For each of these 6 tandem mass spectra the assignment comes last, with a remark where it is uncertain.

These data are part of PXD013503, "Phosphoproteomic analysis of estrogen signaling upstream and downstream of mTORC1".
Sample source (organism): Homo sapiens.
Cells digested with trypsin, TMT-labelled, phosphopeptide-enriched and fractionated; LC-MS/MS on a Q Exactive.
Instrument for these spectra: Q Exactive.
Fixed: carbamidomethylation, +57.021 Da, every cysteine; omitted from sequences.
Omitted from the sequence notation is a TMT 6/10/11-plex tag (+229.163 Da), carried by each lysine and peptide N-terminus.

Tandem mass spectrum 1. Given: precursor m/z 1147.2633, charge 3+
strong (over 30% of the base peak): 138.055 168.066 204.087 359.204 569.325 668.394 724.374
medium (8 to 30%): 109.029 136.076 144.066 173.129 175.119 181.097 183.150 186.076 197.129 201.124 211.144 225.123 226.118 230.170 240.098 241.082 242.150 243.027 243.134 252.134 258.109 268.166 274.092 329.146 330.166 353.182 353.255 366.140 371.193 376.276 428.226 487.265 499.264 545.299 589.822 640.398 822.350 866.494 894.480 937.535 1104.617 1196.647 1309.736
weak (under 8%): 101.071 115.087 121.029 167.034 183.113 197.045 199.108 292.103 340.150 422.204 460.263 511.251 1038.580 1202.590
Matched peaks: -
Best hit: no peptide assigned

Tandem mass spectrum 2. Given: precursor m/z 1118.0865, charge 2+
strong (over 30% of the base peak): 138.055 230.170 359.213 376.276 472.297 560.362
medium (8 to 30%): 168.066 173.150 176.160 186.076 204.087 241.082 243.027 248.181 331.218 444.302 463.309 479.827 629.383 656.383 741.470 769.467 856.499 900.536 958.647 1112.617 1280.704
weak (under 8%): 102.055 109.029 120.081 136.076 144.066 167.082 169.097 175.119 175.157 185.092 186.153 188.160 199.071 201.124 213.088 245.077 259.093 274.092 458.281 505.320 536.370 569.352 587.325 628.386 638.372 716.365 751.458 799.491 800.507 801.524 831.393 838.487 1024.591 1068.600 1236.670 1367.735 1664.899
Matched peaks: -
Best hit: no reliable match

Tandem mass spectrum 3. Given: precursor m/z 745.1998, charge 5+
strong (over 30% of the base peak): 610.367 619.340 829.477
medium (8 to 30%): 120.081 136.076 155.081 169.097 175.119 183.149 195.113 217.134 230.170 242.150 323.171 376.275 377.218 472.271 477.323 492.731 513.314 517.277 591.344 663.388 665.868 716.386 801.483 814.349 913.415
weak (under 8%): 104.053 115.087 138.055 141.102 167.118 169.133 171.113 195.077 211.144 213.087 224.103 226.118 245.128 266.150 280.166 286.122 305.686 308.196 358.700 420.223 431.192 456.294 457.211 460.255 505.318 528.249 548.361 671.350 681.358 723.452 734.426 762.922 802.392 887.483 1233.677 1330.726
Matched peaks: -
Best hit: unassigned

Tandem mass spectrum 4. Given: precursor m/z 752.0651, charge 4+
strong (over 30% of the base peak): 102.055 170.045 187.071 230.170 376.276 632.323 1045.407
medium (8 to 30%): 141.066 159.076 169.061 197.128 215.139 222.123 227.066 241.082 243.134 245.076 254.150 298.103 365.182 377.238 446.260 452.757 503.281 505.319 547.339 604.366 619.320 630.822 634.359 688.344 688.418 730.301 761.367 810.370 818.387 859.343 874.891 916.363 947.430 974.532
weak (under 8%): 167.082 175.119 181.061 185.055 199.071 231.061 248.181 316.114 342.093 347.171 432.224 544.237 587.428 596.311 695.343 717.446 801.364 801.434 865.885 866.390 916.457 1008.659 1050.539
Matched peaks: -
Best hit: no reliable match

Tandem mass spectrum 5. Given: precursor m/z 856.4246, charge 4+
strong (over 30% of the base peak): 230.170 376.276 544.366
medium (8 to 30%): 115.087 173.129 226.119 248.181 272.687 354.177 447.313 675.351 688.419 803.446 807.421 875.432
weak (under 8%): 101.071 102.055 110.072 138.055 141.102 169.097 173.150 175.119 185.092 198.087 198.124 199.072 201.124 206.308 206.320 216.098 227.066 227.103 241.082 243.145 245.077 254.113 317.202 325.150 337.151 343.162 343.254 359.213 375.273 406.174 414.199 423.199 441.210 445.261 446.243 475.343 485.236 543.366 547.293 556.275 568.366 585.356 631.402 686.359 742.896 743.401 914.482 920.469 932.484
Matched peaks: y1 +K 376.28 | y2 +A 447.31 | y3 +P 544.37 | y3^2 272.69 | y4 +S 631.40 | y5 +G 688.42 | y6 +D 803.45 | b1 +S 317.20 | b2 +Q 445.26 | b6 875.43 | y7-H2O 914.48 | b11-H3PO4^2 686.36 | b12-H3PO4^2 742.90 | b13-H3PO4^2 807.42 | b15-H3PO4^2 920.47 | int(PA-CO) 141.10 | int(PA) 169.10 | int(SL-CO) 173.13 | int(SP) 185.09 | int(QS-H2O) 198.09 | int(PQ-CO) 198.12 | int(SL) 201.12 | int(QS) 216.10 | int(PQ) 226.12 | int(ED-H2O) 227.07 | int(EP) 227.10 | int(ED) 245.08 | int(PQQ) 354.18 | int(PQQS) 441.21 | immonium Q 101.07 | immonium E 102.06 | whole tag 230.17 | b12-H3PO4^2 iso1 743.40
Best hit: SQVSEDGTLRS[Phospho]LEPEPQQSLEDGSPAK (0.50); or SQVSEDGT[Phospho]LRSLEPEPQQSLEDGSPAK (0.40); or SQVS[Phospho]EDGTLRSLEPEPQQSLEDGSPAK (0.05)
The site of the modification is ambiguous.

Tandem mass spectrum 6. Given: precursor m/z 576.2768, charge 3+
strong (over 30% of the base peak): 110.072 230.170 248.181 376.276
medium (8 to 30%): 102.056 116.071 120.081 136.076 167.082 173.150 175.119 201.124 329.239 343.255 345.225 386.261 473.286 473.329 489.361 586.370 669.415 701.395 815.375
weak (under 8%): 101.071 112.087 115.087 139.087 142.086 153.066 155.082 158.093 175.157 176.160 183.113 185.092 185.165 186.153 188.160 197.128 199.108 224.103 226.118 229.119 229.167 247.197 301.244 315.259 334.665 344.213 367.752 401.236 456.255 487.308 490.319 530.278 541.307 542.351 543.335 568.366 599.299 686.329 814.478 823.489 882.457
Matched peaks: y1 +R 175.12 | y3 +GI 345.23 | y4 +Q 473.29 | y5 +L 586.37 | y6 +D 701.40 | y7 +L 814.48 | b1 +N 344.21 | b2 +G 401.24 | b3 +E 530.28 | y1-NH3 158.09 | y4-NH3 456.26 | b5-H3PO4 686.33 | b6-H3PO4 815.38 | immonium Q 101.07 | immonium E 102.06 | immonium R-NH3 112.09 | whole tag 230.17
Best hit: NGES[Phospho]SELDLQGIR (0.55); or NGESS[Phospho]ELDLQGIR (0.45)
The site of the modification is ambiguous.